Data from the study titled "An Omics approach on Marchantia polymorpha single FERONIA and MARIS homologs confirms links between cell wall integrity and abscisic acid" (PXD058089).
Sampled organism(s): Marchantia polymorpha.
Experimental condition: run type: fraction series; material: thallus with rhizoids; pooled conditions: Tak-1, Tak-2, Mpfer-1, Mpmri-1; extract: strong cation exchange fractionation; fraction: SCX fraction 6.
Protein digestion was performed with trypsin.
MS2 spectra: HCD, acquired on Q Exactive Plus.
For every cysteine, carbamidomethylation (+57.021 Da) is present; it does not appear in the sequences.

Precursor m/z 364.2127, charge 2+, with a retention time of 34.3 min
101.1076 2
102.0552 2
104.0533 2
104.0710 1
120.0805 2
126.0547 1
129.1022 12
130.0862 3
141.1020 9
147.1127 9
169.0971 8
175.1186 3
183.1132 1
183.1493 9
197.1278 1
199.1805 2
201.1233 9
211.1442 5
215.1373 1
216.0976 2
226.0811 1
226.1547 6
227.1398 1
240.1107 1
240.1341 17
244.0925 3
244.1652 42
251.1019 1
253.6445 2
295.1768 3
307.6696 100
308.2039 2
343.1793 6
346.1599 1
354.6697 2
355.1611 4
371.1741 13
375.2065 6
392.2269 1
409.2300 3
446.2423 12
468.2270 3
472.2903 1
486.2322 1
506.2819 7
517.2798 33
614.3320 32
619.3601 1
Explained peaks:
| m/z | ion |
|---|---|
| 147.1127 | y1 |
| 244.1652 | y2 |
| 375.2065 | y3 |
| 446.2423 | y4 |
| 517.2798 | y5 |
| 614.3320 | y6 |
| 307.6696 | y6(2+) |
| 211.1442 | b2 |
| 129.1022 | y1-18 |
| 130.0862 | y1-17 |
| 226.1547 | y2-18 |
| 227.1398 | y2-17 |
| 183.1493 | a2 |
| 141.1020 | int(PA-28) |
| 169.0971 | int(PA) |
| 240.1341 | int(PAA) |
| 371.1741 | int(PAAM) |
| 468.2270 | int(PAAMP) |
| 101.1076 | Imm-K |
| 104.0533 | Imm-M |
Match: LPAAMPK
ID confidence: high
Chemical formula: C33H58N8O8S; Monoisotopic mass: 726.4098 Da; Error: +1.4 ppm; Matched intensity: 83%; Protein match: Citrate synthase (AXG93_4776s1100, A0A176VS79); Protein's organism: Marchantia polymorpha; Observed mass: 726.411 Da; Order not shown by the fragments: none